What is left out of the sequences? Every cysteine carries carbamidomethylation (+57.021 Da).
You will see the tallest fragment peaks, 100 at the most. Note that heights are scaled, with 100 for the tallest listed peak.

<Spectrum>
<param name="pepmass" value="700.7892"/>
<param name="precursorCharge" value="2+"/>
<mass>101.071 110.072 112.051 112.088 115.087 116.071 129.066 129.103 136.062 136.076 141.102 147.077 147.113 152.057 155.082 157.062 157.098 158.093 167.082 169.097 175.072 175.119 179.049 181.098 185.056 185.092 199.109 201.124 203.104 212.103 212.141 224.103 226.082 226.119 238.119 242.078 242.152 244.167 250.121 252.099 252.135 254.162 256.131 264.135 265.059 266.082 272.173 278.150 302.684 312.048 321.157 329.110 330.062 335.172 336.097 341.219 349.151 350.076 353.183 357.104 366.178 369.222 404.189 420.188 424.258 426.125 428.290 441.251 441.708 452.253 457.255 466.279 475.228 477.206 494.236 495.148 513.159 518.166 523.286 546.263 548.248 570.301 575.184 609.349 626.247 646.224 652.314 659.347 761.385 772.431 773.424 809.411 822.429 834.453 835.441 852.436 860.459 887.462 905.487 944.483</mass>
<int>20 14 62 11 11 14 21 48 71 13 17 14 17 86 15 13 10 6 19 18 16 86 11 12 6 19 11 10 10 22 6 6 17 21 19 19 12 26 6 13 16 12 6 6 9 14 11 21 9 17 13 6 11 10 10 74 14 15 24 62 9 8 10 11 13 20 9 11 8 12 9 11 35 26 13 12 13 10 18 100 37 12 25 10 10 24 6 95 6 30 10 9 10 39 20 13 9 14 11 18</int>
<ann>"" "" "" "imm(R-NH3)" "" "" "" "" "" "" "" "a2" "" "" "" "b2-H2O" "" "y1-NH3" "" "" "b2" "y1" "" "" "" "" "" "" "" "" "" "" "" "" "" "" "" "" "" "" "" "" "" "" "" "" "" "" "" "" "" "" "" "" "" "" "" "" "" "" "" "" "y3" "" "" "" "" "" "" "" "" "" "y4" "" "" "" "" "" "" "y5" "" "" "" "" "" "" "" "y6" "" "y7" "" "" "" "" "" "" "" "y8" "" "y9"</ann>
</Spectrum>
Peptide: SSS[+79.9663]DGDIIAANDR
Match probability: 80%
Also possible: SS[+79.9663]SDGDIIAANDR, 10%; S[+79.9663]SSDGDIIAANDR, 5%
Protein match: Eisosome protein 1 (NCU03647, Q7RVV5)
Protein's organism: Neurospora crassa
Neutral mass: 1399.564 Da

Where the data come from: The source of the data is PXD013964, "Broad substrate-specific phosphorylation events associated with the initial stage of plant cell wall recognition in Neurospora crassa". This sample is of Neurospora crassa origin. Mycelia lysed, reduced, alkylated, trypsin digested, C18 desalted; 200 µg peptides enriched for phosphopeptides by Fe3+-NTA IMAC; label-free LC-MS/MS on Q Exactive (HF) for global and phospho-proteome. The peptides result from digestion with trypsin.